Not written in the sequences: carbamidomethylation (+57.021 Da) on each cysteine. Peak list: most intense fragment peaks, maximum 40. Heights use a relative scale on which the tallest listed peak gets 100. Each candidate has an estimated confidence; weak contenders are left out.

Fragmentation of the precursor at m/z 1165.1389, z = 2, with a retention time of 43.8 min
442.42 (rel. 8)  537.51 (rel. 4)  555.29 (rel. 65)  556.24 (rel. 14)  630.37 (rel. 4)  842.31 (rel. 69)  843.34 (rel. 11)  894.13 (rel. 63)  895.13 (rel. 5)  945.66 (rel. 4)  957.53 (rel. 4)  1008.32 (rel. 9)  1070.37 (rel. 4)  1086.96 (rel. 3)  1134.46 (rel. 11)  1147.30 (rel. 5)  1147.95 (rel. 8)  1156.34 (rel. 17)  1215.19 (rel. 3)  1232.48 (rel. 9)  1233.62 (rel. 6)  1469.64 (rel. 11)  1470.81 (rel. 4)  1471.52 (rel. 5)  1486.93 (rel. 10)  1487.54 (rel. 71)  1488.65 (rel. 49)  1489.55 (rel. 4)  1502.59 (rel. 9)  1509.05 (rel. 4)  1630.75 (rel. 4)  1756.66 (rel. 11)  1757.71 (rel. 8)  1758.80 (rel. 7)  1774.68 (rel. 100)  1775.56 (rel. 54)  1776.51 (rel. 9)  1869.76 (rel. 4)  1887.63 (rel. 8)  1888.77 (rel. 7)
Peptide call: ANEIDRKWFVIDATDIPLGR, 0.90
Modifications: none
Elemental formula: C105H165N29O31
Error: +17.4 ppm
Bond coverage: 9 of 19
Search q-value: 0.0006
Protein: Large ribosomal subunit protein uL13 (rplM, A0A2T5IHD5)
Position in protein: 9-28
Order not fixed by the main ion series: A1-E3, I4-D5, W8-V10, A13-D15, P17-R20
Identified fragments: y5 = 555.29 | y5 iso1 = 556.24 | b10(2+) = 630.37 | y8 = 842.31 | y8 iso1 = 843.34 | y15(2+) = 894.13 | y9 = 957.53 | y17(2+) = 1008.32 | y10 = 1070.37 | b12-H2O = 1469.64 | b12-H2O iso1 = 1470.81 | b12 = 1487.54 | b12 iso1 = 1488.65 | y13 = 1502.59 | y14 = 1630.75 | b15-H2O = 1756.66 | b15 = 1774.68 | b15 iso1 = 1775.56 | b16-H2O = 1869.76 | b16 = 1887.63 | b16 iso1 = 1888.77

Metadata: The biological source of the sample is Trichococcus patagoniensis. Experimental condition: strain: DSM 18806T; material: cells; treatment: growth at 0 °C; extract: French press lysate, in-gel tryptic digest; fraction: gel slice d. Protease: trypsin. Spectra were acquired by CID fragmentation; the instrument was LTQ Orbitrap. Fragments were measured at unit resolution, so match them within 0.5 m/z.